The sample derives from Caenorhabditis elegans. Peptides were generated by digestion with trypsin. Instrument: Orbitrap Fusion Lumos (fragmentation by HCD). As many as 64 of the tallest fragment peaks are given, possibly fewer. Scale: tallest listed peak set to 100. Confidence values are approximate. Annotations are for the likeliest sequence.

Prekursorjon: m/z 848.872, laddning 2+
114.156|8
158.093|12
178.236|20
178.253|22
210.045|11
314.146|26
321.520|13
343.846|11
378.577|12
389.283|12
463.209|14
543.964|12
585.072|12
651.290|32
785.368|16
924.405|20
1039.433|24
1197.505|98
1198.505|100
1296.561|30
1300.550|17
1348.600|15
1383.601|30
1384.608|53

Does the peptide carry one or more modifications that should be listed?
Yes (carbamidomethylation on C9 and carbamidomethylation on C13).

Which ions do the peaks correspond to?
y10 iso1 at 1198.505, y10 at 1197.505, y5 at 651.290, y12 at 1383.601, y11 at 1296.561, b3 at 314.146, y8 at 1039.433, y7 at 924.405, y3 at 463.209, a2 at 158.093

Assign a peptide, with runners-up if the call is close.
NAQSVGTDC[Carbamidomethyl]LSTC[Carbamidomethyl]QR (prob. 99%)

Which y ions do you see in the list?
y3, y5, y7, y8, y10, y11 and y12.

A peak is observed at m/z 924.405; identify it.
m/z 924.405 is due to y7, that is, the last 7 residues (CLSTCQR), charge 1+.

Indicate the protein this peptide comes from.
Probable UDP-N-acetylglucosamine pyrophosphorylase (C36A4.4, Q18493), residues 408 to 422.